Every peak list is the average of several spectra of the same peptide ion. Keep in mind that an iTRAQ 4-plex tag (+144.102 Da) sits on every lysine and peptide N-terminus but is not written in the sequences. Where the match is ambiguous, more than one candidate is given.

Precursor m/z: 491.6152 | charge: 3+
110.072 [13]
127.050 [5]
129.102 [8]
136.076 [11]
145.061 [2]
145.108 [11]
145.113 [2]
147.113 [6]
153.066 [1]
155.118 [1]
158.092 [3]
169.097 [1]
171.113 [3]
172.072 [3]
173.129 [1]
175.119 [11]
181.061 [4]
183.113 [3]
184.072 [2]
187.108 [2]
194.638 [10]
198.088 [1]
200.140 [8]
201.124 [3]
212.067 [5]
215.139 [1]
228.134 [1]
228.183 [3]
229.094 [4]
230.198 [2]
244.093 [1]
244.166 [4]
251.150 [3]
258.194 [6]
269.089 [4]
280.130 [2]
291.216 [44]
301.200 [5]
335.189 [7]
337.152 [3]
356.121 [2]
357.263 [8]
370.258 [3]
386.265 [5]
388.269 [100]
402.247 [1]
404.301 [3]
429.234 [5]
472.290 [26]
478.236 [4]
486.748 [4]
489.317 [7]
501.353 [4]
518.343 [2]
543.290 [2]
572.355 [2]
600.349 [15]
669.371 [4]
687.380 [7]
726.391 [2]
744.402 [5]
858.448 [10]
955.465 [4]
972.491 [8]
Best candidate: LVDQSGNNLPK (99%)
PTMs: only the fixed ones
Bonds covered: 10 of 10
Fragment assignments:
291.216,y1
388.269,y2
194.638,y2²⁺
501.353,y3
258.194,b1
357.263,b2
472.290,b3
600.349,b4
687.380,b5
744.402,b6
858.448,b7
972.491,b8
370.258,y2-H2O
669.371,b5-H2O
726.391,b6-H2O
955.465,b8-NH3
230.198,a1
572.355,a4
127.050,internal SG-H2O
145.061,internal SG
172.072,internal GN
200.140,internal NL-CO
228.134,internal NL
229.094,internal NN
244.093,internal DQ
145.108,cleaved tag

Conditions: Species sampled: Plasmodium falciparum. Spectra were acquired by HCD fragmentation.